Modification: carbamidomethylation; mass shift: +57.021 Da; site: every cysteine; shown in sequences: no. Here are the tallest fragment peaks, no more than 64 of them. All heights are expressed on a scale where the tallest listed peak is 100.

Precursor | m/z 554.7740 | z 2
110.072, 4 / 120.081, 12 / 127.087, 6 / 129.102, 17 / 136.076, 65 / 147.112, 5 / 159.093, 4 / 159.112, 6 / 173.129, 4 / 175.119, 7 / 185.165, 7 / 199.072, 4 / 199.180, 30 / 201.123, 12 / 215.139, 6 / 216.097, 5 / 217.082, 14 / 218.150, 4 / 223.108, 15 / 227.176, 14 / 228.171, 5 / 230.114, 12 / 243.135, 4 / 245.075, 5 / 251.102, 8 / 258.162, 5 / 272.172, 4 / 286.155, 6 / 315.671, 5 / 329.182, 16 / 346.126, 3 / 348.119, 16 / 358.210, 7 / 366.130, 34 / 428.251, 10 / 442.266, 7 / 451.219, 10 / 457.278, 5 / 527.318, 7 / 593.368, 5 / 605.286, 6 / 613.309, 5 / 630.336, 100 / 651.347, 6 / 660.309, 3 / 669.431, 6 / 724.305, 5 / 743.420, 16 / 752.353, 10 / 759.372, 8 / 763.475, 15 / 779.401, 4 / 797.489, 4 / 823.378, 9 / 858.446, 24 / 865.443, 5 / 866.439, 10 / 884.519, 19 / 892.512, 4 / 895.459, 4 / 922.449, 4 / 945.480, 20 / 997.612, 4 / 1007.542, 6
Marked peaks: 175.12 = y1 | 272.17 = y2 | 630.34 = y5 | 315.67 = y5++ | 743.42 = y6 | 858.45 = y7 | 945.48 = y8 | 251.10 = b2 | 366.13 = b3 | 613.31 = y5-NH3 | 348.12 = b3-H2O | 223.11 = a2 | 120.08 = immonium F | 136.08 = immonium Y
Candidate peptides:
1. YSDIPNFPR [99%]
Modifications: none
Formula: C51H73N13O15
Theoretical neutral mass: 1107.5349 Da
Precursor error: -1.3 ppm
Share of listed intensity explained: 46%
Cleavages seen: 6 of 8
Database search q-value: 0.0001
Observed mass: 1107.533 Da
Order not fixed by the main ion series: P5-F7

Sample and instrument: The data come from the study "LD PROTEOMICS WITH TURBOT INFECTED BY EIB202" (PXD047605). The sample was sourced from Scophthalmus maximus. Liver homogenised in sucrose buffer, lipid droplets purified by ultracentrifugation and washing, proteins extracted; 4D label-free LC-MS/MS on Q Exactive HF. Recorded for this sample: material: liver lipid droplets; time: 48 hours post-injection; treatment: PBS injection (control). Enzyme: trypsin. MS2 spectra: HCD, acquired on Q Exactive HF.